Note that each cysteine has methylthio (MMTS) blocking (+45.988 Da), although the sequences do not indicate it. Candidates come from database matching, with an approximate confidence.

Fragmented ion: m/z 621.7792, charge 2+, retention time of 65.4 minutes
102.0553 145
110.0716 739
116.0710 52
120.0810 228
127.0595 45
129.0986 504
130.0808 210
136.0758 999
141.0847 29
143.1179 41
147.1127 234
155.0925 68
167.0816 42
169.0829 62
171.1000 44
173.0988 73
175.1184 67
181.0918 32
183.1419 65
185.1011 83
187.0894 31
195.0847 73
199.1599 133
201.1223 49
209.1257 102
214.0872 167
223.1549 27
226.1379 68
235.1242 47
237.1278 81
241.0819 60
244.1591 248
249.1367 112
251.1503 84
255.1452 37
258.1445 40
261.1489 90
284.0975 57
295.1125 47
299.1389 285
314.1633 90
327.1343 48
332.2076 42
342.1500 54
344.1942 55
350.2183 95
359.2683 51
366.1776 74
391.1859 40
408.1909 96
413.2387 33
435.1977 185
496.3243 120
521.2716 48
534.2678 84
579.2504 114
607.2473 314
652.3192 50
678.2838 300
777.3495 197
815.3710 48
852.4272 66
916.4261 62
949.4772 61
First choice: YYTYMIM[+15.9949]NK
Match probability: 98%
PTMs: oxidation on M7
Molecular formula: C57H83N11O16S2
Calculated mass: 1241.5461 Da
Precursor mass error: -1.8 ppm
Cleavages seen: 6 of 8
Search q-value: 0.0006
Protein's organism: Bos taurus
Residues the ladder does not order: M7-N8
Ion assignments:
102.0553 145 ?
110.0716 739 ?
116.0710 52 ?
120.0810 228 ?
127.0595 45 ?
129.0986 504 ?
130.0808 210 ?
136.0758 999 immonium Y
141.0847 29 ?
143.1179 41 ?
147.1127 234 y1
155.0925 68 ?
167.0816 42 ?
169.0829 62 ?
171.1000 44 ?
173.0988 73 ?
175.1184 67 ?
181.0918 32 ?
183.1419 65 ?
185.1011 83 ?
187.0894 31 ?
195.0847 73 ?
199.1599 133 ?
201.1223 49 ?
209.1257 102 ?
214.0872 167 ?
223.1549 27 ?
226.1379 68 ?
235.1242 47 ?
237.1278 81 ?
241.0819 60 ?
244.1591 248 ?
249.1367 112 ?
251.1503 84 ?
255.1452 37 ?
258.1445 40 ?
261.1489 90 ?
284.0975 57 ?
295.1125 47 ?
299.1389 285 a2
314.1633 90 ?
327.1343 48 b2
332.2076 42 ?
342.1500 54 ?
344.1942 55 y3-64
350.2183 95 ?
359.2683 51 ?
366.1776 74 ?
391.1859 40 ?
408.1909 96 y3
413.2387 33 ?
435.1977 185 ?
496.3243 120 ?
521.2716 48 y4
534.2678 84 ?
579.2504 114 ?
607.2473 314 ?
652.3192 50 y5
678.2838 300 ?
777.3495 197 ?
815.3710 48 y6
852.4272 66 y7-64
916.4261 62 y7
949.4772 61 ?

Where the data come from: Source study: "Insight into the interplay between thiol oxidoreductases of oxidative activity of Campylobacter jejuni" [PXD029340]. In terms of species, the sample is from Campylobacter jejuni subsp. jejuni 81116. Periplasmic extracts (TSE osmotic shock), TCA precipitation, TCEP reduction, MMTS blocking, trypsin digestion, Oasis SPE; nanoAcquity UPLC BEH C18 (160 min ACN gradient) coupled to Q Exactive; pooled samples also measured in three m/z ranges. Experimental condition: strain: 81116; genome: CP000814; material: cells; extract: periplasmic proteins (osmotic shock, TCA precipitation); medium: BHI with 5% fetal bovine serum; time: 16-18 h; setting: microaerobic, 37 °C. Proteins were subjected to digestion with trypsin. The spectra were recorded on Q Exactive.